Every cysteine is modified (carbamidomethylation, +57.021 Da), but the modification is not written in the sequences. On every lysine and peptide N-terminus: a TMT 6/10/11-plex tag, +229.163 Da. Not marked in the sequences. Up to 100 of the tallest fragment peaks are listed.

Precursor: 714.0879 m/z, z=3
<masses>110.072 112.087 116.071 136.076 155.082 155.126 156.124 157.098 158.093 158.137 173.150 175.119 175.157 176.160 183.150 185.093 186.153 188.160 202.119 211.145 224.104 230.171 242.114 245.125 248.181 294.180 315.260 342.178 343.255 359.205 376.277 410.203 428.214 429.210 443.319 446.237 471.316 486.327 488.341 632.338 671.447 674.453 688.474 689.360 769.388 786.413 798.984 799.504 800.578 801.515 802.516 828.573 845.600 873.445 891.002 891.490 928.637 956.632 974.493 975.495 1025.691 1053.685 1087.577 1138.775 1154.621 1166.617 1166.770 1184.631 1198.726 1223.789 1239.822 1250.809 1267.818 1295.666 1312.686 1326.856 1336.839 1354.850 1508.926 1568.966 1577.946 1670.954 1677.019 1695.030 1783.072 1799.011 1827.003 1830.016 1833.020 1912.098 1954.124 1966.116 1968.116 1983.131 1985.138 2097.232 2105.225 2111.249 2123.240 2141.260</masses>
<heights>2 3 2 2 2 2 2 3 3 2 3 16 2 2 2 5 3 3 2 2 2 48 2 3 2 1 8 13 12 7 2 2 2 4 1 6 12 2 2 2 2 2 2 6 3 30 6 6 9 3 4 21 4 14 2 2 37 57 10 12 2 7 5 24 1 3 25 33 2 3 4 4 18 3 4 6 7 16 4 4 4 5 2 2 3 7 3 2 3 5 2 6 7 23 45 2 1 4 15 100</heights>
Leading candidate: LQKQPLTSPGSVSPSR (confidence 99%)
Mods: only the fixed ones; Chemical formula: C88[13C]8H164N24[15N]2O28; Monoisotopic mass: 2139.2417 Da; Intensity explained: 63%; Backbone bonds with an ion: 13 of 15; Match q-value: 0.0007; Protein's organism: Homo sapiens; Residues the ladder does not order: S11-V12, P14-S15
Peak identities:
- Imm-R-NH3, 112.087
- int. PG, 155.082
- int. SP-CO, 157.098
- y1-NH3, 158.093
- y1, 175.119
- int. PL-CO, 183.150
- int. SP, 185.093
- int. PL, 211.145
- int. SPG-H2O, 224.104
- intact tag, 230.171
- int. SPG, 242.114
- y2-NH3, 245.125
- a1, 315.260
- y3-NH3, 342.178
- b1, 343.255
- y3, 359.205
- int. PGSVS, 428.214
- y4-NH3, 429.210
- a2, 443.319
- y4, 446.237
- b2, 471.316
- int. QK, 486.327
- y6, 632.338
- y7, 689.360
- y8-NH3, 769.388
- y8, 786.413
- a3, 800.578
- b3, 828.573
- y9, 873.445
- y15-NH3^2, 891.002
- a4, 928.637
- b4, 956.632
- y10, 974.493
- y10 M+1, 975.495
- a5, 1025.691
- b5, 1053.685
- y11, 1087.577
- a6, 1138.775
- y12-H2O, 1166.617
- b6, 1166.770
- y12, 1184.631
- a7, 1239.822
- b7, 1267.818
- y13-NH3, 1295.666
- y13, 1312.686
- a8, 1326.856
- b8-H2O, 1336.839
- b8, 1354.850
- b10, 1508.926
- b11-H2O, 1577.946
- b12-H2O, 1677.019
- b12, 1695.030

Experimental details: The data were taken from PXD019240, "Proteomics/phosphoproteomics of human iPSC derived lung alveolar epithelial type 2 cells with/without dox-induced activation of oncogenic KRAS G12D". The biological material was derived from Homo sapiens. Experimental condition: strain: iPSC line with NKX2-1 GFP and SFTPC tdTomato reporters; material: iPSC-derived alveolar epithelial type 2 cells; genotype: doxycycline-inducible KRAS G12D in AAVS1; extract: whole proteome; tmt mix: doxycycline vs vehicle. Enzyme: trypsin. Measurements were performed with Q Exactive HF-X as the instrument. The software merged each recognised isotope cluster into one peak at charge 1.